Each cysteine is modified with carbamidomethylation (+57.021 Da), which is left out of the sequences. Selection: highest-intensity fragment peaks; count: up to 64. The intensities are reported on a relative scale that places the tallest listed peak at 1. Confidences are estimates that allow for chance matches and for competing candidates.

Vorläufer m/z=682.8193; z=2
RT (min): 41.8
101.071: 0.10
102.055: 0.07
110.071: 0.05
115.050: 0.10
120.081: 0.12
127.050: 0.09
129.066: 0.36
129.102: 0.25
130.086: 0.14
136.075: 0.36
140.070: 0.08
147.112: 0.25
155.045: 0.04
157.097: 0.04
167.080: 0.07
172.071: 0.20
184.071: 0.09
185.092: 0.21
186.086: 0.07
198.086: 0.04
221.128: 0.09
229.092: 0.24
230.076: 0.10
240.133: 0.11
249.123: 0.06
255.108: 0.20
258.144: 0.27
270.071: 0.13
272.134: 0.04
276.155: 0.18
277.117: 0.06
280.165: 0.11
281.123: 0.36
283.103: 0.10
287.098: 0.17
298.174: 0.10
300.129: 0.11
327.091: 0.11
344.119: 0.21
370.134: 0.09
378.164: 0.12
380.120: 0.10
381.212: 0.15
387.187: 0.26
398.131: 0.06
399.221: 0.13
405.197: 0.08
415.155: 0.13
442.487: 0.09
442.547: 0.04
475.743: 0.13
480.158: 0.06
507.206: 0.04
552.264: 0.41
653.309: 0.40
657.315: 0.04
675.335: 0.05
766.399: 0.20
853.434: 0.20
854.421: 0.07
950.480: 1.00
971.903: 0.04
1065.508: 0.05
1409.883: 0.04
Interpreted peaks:
147.11 y1 +K
276.16 y2 +E
405.20 y3 +E
552.26 y4 +F
653.31 y5 +T
766.40 y6 +L
853.43 y7 +S
950.48 y8 +P
475.74 y8²⁺
1065.51 y9 +D
129.07 b2 +AG
186.09 b3 +G
300.13 b4 +N
415.16 b5 +D
129.10 y1-H2O
130.09 y1-NH3
258.14 y2-H2O
387.19 y3-H2O
283.10 b4-NH3
398.13 b5-NH3
101.07 a2
272.13 a4
115.05 int. GG
157.10 int. PS-CO
167.08 int. PS-H2O
172.07 int. GN
185.09 int. PS
221.13 int. TF-CO
229.09 int. GGN
230.08 int. ND
249.12 int. TF
277.12 int. FE
280.17 int. PSL-H2O
287.10 int. GND
298.17 int. PSL
344.12 int. GGND
378.16 int. TFE
399.22 int. PSLT
507.21 int. TFEE
675.34 int. PSLTFE
102.06 imm(E)
120.08 imm(F)
First choice: AGGNDPSLTFEEK
Chance of being right: 99%
Molecular formula: C58H89N15O23
Intensity explained: 75%
Measured neutral mass: 1363.624 Da

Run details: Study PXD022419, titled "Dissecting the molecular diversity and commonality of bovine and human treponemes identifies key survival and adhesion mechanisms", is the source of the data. Sample details: material: cell pellet. The protein sample was treated with trypsin for digestion. Measurements were performed with Q Exactive as the instrument.